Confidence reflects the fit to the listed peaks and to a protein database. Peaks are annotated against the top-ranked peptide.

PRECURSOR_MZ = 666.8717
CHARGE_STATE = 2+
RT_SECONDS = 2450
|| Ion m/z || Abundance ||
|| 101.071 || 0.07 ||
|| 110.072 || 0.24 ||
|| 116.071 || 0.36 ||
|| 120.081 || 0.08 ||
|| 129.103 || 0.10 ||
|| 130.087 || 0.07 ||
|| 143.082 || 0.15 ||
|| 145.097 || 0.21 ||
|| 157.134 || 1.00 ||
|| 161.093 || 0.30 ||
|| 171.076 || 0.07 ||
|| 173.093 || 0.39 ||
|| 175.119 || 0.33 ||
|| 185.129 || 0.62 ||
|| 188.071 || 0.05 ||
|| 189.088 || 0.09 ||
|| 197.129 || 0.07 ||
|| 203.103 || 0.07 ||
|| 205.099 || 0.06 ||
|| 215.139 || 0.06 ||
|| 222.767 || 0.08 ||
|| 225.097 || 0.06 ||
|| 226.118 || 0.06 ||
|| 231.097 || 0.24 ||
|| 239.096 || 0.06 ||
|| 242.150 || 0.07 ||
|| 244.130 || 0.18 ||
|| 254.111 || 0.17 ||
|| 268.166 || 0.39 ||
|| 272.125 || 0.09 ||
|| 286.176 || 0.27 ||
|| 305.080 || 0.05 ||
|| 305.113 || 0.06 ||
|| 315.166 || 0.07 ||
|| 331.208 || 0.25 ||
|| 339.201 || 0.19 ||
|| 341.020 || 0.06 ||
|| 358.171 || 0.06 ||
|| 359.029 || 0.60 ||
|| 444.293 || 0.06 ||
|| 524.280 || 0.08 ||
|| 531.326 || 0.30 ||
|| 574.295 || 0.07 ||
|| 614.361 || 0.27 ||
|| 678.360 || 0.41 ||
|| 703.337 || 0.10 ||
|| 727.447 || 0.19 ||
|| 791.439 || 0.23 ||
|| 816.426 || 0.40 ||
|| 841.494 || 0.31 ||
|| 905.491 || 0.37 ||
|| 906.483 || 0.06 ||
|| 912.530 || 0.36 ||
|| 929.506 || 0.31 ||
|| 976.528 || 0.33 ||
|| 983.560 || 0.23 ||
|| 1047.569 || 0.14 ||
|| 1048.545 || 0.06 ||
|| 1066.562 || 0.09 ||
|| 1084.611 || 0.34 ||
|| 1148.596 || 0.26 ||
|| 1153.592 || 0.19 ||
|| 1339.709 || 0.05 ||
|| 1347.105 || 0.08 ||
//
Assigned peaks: y1 +R (175.119) | y3 +GV (331.208) | y4 +L (444.293) | y5 +S (531.326) | y6 +M(+15.99) (678.360) | y7 +I (791.439) | y8 +N (905.491) | y9 +A (976.528) | y10 +A (1047.569) | y10²⁺ (524.280) | y11 +T (1148.596) | b2 +AI (185.129) | b3 +T (286.176) | y6-CH4SO (614.361) | y7-CH4SO (727.447) | y8-CH4SO (841.494) | y9-CH4SO (912.530) | y10-CH4SO (983.560) | y11-CH4SO (1084.611) | b3-H2O (268.166) | b4-H2O (339.201) | a2 (157.134) | internal-AA (143.082) | internal-TA-CO (145.097) | internal-TA (173.093) | internal-IT-H2O (197.129) | internal-IT (215.139) | internal-TAA-H2O (226.118) | internal-TAA (244.130) | internal-TAAN (358.171)
Suggested sequence: AITAANIM(+15.99)SLGVR (very high, 99%)
Mods: oxidation on M8
Precursor error: +4.3 ppm
Share of listed intensity explained: 64%
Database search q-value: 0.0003
From protein: Proteasome alpha-type subunits domain-containing protein (SMACR_05500, A0A8S9A1W0)
Neutral mass: 1331.729 Da

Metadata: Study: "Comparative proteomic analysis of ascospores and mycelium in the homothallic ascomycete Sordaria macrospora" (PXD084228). Organism of origin: Sordaria macrospora. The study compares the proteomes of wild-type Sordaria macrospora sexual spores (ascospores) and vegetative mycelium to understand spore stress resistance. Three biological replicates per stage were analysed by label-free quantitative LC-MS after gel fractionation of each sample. The sample: genotype: wild type; medium: SWG medium. Proteins were proteolysed with trypsin. Mass spectrometer Q Exactive HF, fragmentation HCD.